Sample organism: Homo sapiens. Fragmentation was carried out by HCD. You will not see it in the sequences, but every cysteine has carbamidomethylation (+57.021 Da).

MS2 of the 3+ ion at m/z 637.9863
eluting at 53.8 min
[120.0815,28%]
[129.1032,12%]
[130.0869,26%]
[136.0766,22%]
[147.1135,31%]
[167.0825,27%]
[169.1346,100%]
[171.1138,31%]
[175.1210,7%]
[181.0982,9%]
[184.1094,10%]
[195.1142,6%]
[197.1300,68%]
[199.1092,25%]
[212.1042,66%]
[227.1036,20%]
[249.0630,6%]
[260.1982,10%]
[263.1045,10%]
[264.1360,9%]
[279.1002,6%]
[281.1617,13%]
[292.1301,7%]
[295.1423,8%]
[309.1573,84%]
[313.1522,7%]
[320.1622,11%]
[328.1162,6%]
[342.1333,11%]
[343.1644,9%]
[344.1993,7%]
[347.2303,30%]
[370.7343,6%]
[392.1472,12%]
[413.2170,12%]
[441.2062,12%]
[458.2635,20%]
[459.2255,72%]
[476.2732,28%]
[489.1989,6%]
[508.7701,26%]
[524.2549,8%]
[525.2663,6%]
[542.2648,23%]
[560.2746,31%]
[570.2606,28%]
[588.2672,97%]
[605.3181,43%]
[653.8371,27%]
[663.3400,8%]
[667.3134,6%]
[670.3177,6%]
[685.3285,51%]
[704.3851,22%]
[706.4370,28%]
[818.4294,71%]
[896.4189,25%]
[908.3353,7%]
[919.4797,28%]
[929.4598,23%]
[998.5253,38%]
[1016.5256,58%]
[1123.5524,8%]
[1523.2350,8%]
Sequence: PVFDEPPNPTNVEESLK (confidence 99%)
Modifications: none; Chemical formula: C85H130N20O30; Theoretical neutral mass: 1910.9262 Da; Mass error: +5.7 ppm; Share of listed intensity explained: 83%; Cleavages seen: 14 of 16
Peaks accounted for:
m/z 120.0815: imm F
m/z 129.1032: y1-H2O+
m/z 130.0869: y1-NH3+
m/z 147.1135: y1+
m/z 169.1346: a2+
m/z 171.1138: internal PT-CO
m/z 181.0982: internal PT-H2O
m/z 184.1094: internal PN-CO
m/z 195.1142: internal PP
m/z 197.1300: b2+
m/z 199.1092: internal PT
m/z 212.1042: internal PN
m/z 227.1036: internal EP
m/z 260.1982: y2+
m/z 263.1045: internal FD
m/z 295.1423: internal NPT-H2O
m/z 309.1573: internal PPN
m/z 313.1522: internal NPT
m/z 342.1333: internal DEP
m/z 343.1644: internal NVE
m/z 344.1993: b3+
m/z 347.2303: y3+
m/z 392.1472: internal FDE
m/z 458.2635: y4-H2O+
m/z 459.2255: b4+
m/z 476.2732: y4+
m/z 489.1989: internal FDEP
m/z 508.7701: y9++
m/z 560.2746: a5+
m/z 570.2606: b5-H2O+
m/z 588.2672: b5+
m/z 605.3181: y5+
m/z 653.8371: y12-H2O++
m/z 667.3134: b6-H2O+
m/z 685.3285: b6+
m/z 704.3851: y6+
m/z 818.4294: y7+
m/z 896.4189: b8+
m/z 919.4797: y8+
m/z 998.5253: y9-H2O+
m/z 1016.5256: y9+